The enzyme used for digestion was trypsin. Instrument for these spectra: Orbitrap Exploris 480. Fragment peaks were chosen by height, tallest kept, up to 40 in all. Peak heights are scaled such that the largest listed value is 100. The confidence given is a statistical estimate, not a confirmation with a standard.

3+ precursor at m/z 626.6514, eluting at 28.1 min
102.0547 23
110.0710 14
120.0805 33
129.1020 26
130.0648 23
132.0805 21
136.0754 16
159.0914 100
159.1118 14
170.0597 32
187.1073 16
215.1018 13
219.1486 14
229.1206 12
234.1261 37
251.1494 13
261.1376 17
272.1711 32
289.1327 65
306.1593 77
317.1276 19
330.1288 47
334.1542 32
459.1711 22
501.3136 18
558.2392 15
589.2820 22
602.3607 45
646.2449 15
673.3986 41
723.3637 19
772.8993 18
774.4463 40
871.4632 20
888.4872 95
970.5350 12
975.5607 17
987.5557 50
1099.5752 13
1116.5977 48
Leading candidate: WFVDDVEVNTATTKPR
Probability: 0.99
PTMs: none; Molecular formula: C84H128N22O27; Precursor error: +0.2 ppm; Explained intensity: 67%; Bonds covered: 10 of 15; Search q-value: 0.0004; Order not shown by the fragments: W1-F2, D4-V6, T13-K14, P15-R16
Matched peaks:
102.0547  imm. E
120.0805  imm. F
159.0914  imm. W
187.1073  internal VD-CO
215.1018  internal VD
272.1711  y2+
306.1593  a2+
330.1288  internal VDD
334.1542  b2+
459.1711  internal DDVE
501.3136  y4+
602.3607  y5+
673.3986  y6+
723.3637  y13++
772.8993  y14++
774.4463  y7+
871.4632  y8-NH3+
888.4872  y8+
970.5350  y9-NH3+
987.5557  y9+
1099.5752  y10-NH3+
1116.5977  y10+